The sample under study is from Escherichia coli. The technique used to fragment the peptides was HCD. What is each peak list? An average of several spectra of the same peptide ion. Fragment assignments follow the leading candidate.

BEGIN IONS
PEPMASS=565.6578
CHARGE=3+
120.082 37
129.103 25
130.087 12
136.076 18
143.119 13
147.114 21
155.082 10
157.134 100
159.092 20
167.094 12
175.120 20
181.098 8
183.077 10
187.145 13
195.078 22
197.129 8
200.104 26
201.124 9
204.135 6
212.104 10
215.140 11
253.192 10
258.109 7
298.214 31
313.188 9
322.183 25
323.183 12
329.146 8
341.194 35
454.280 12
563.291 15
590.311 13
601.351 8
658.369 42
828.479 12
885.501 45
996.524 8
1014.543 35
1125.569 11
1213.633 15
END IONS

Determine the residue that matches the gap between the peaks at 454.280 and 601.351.
gap=147.071; residue=phenylalanine (F); residue mass=147.068

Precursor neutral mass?
Multiplying (m/z − 1.00728) by 3 gives a neutral mass of 1693.952 Da.

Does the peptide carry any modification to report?
Yes (carbamidomethylation on H15).

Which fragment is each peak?
a2 at 157.134, y8 at 885.501, y5 at 658.369, imm. F at 120.082, y2 at 341.194, y9 at 1014.543, b3 at 298.214, internal-AQ at 200.104, y1-H2O at 129.103, y1 at 147.114, y10-NH3 2+ at 563.291, y11 at 1213.633, y2-H2O at 323.183, y7 at 828.479, y1-NH3 at 130.087, y3 at 454.280, y10-NH3 at 1125.569, internal-LAQ at 313.188, y9-H2O at 996.524, internal-AQE at 329.146, y4 at 601.351, internal-QE at 258.109

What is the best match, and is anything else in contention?
- LAIALAQEGGIGFIH[+57.0215]K, probability 99%

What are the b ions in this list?
b3.

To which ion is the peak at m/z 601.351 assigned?
m/z 601.351 is due to y4, that is, the last 4 residues (FIHK), charge 1+.

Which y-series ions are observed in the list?
y1, y2, y3, y4, y5, y7, y8, y9 and y11.

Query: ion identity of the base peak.
m/z 157.134: a2, the first 2 residues (LA), charge 1+, minus CO.